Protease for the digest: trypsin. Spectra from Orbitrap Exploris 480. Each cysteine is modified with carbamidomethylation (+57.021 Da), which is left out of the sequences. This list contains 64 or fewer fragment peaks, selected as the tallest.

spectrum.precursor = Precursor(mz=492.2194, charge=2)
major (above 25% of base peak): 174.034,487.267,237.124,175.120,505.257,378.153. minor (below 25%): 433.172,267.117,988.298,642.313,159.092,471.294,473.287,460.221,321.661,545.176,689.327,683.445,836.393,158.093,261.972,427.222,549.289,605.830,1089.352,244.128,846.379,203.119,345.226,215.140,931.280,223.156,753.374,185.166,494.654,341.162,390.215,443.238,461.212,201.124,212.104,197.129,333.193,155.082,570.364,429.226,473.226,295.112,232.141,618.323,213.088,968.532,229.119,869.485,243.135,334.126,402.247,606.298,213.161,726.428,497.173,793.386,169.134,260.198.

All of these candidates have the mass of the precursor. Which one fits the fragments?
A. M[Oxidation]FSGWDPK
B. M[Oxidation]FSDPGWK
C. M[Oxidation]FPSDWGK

The answer is M[Oxidation]FSDPGWK, option B.

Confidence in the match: 0.99
Peak identities:
  159.092 W immonium
  267.117 a2
  295.112 b2
  333.193 y2
  341.162 int. PGW
  390.215 y3
  433.172 b4-64
  460.221 p-64^2
  487.267 y4
  497.173 b4
  689.327 y6
  836.393 y7